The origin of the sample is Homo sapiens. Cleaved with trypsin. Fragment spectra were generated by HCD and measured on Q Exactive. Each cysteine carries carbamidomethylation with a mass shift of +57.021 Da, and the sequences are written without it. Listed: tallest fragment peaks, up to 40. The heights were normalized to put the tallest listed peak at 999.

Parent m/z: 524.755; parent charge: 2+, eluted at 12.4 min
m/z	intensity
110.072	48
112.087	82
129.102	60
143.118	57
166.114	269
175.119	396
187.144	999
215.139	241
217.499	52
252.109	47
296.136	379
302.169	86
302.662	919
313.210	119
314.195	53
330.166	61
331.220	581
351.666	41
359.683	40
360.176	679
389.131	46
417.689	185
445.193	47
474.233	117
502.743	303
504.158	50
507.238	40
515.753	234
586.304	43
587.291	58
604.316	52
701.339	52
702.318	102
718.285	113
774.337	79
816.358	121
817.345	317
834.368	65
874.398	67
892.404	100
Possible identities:
1) TLDDSAN(deam)RR: very strong, 99%
Matched intensity: 79%
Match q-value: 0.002
Protein: Adenylosuccinate lyase (ADSL, P30566)
Measured neutral mass: 1047.495 Da
Stretches of unproven order: S5-N7
Marked peaks: 112.087: immonium R-NH3 | 175.119: y1 | 187.144: a2 | 215.139: b2 | 302.169: a3 | 302.662: y5^2+ | 313.210: y2-H2O | 314.195: y2-NH3 | 330.166: b3 | 331.220: y2 | 351.666: y6-NH3^2+ | 360.176: y6^2+ | 389.131: int(DDSA) | 417.689: y7^2+ | 445.193: b4 | 474.233: y8^2+ | 515.753: parent-H2O^2+ | 586.304: y5-H2O | 587.291: y5-NH3 | 604.316: y5 | 701.339: y6-H2O | 702.318: y6-NH3 | 718.285: b7 | 816.358: y7-H2O | 817.345: y7-NH3 | 834.368: y7 | 874.398: b8